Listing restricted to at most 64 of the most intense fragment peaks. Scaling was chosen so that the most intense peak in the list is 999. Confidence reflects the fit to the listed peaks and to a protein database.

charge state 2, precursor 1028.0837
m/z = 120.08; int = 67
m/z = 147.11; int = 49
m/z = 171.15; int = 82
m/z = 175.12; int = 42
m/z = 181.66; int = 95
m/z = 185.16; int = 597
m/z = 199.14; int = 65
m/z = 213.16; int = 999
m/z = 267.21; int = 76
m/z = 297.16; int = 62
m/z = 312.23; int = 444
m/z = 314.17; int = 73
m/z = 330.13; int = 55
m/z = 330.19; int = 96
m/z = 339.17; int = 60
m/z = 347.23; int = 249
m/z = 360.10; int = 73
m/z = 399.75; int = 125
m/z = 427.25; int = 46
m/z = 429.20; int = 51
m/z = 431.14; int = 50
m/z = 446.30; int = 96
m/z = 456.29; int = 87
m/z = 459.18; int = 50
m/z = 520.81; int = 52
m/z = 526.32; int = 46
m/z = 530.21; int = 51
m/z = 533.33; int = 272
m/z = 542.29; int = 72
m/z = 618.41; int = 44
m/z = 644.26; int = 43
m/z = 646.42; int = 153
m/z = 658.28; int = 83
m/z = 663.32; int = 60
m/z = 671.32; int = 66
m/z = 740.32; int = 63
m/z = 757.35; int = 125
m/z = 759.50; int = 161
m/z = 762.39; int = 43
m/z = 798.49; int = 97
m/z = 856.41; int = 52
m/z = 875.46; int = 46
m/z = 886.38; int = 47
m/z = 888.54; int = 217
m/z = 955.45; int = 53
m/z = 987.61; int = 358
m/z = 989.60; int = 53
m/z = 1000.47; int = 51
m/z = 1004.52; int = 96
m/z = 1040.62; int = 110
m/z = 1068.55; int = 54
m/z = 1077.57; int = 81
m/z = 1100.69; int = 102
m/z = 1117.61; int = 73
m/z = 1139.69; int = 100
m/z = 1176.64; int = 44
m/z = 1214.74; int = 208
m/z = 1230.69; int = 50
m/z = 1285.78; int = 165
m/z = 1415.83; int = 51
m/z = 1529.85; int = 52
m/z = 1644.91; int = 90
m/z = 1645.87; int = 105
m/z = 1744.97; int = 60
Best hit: VLVVDDEANIVELLSVSLK
ID confidence: 99%
Molecular formula: C92H159N21O31 | Theoretical neutral mass: 2054.1511 Da | Precursor error: +0.9 ppm | Matched intensity: 64% | Bond coverage: 14 of 18 | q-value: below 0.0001 | Protein match: Possible two component system response transcriptional positive regulator PhoP (phoP, P71814) | Protein's organism: Mycobacterium tuberculosis | Order not fixed by the main ion series: V1-L2, V4-D5, D6-E7, S17-L18
Ions assigned: 213.16 b2, 185.16 a2, 312.23 b3, 987.61 y9, 533.33 y5, 347.23 y3, 888.54 y8, 1214.74 y11, 1285.78 y12, 759.50 y7, 646.42 y6, 1100.69 y10, 446.30 y4, 171.15 int(VV-CO), 314.17 int(VVD), 360.10 int(DDE), 199.14 int(VV), 330.13 int(VDD), 1068.55 b10, 1529.85 y14, 429.20 int(VVDD), 459.18 int(VDDE), 431.14 int(DDEA), 147.11 y1, 427.25 int(LVVD), 526.32 b5

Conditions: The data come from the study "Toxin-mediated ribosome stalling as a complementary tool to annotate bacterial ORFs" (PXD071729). Species of origin: Mycobacterium tuberculosis H37Rv. Proteins were subjected to digestion with trypsin. Spectrometer: Orbitrap Eclipse.